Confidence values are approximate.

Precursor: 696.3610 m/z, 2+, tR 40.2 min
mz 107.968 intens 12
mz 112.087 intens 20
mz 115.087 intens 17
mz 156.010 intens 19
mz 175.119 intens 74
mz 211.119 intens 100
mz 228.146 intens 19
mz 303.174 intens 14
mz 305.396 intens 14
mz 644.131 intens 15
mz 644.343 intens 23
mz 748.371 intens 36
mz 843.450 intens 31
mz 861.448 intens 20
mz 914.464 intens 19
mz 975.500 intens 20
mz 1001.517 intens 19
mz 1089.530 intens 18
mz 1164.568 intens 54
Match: ARYSAAQLNNQR, confident, 99%
Error: +0.6 ppm | Share of listed intensity explained: 86% | Bond coverage: 9 of 11 | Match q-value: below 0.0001 | Source protein: Uncharacterized protein (LtaPh_2209500, A0A640KGX4) | Species: Leishmania tarentolae | Measured neutral mass: 1390.707 Da | Order not fixed by the main ion series: A1-R2, A6-Q7
Assigned peaks:
  112.087 imm R-NH3
  175.119 y1+
  211.119 b2-NH3+
  228.146 b2+
  303.174 y2+
  644.343 y5+
  748.371 b7+
  843.450 y7+
  861.448 b8+
  914.464 y8+
  975.500 b9+
  1001.517 y9+
  1089.530 b10+
  1164.568 y10+

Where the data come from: The study covers Leishmania tarentolae and Trypanosoma cruzi cruzi. The protease here was trypsin. Mass spectrometer: Q Exactive.